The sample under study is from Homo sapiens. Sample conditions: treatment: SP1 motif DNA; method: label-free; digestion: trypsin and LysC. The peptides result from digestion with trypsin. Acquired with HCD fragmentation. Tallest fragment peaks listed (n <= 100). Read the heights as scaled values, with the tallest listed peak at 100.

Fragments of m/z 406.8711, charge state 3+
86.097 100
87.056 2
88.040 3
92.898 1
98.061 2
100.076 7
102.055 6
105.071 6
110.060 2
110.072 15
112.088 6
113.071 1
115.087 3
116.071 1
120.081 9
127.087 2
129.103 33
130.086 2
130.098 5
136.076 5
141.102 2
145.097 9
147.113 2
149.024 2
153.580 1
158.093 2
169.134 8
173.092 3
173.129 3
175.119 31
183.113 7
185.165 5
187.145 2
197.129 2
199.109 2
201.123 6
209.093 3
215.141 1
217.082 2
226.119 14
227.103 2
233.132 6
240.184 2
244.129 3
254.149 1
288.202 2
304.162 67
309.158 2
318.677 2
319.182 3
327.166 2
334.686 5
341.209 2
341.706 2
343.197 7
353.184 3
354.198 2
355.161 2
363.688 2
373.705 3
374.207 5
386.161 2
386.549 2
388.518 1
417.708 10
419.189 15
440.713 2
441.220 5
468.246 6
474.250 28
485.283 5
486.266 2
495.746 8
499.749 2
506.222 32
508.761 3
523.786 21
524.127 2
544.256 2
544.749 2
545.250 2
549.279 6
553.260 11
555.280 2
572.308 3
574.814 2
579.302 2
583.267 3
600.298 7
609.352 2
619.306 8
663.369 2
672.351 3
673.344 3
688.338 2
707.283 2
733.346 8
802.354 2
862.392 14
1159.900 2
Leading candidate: LDKENLSDER
Posterior probability: 99%
Other contenders: -
Mods: none | Elemental formula: C49H83N15O21 | Precursor mass error: +2.2 ppm | Backbone bonds with an ion: 9 of 9 | From protein: Regulator of nonsense transcripts 3B (UPF3B, Q9BZI7) | Precursor neutral mass: 1217.591 Da | Order not fixed by the main ion series: none
Peak labels: 86.10 L/I immonium | 87.06 N immonium | 88.04 D immonium | 102.06 E immonium | 112.09 R-NH3 immonium | 158.09 y1-NH3 | 175.12 y1 | 201.12 a2 | 244.13 internal DK | 304.16 y2 | 419.19 y3 | 468.25 b4-H2O | 495.75 y8++ | 506.22 y4 | 544.26 y9-H2O++ | 544.75 y9-NH3++ | 553.26 y9++ | 572.31 a5 | 583.27 b5-NH3 | 600.30 b5 | 619.31 y5 | 733.35 y6 | 862.39 y7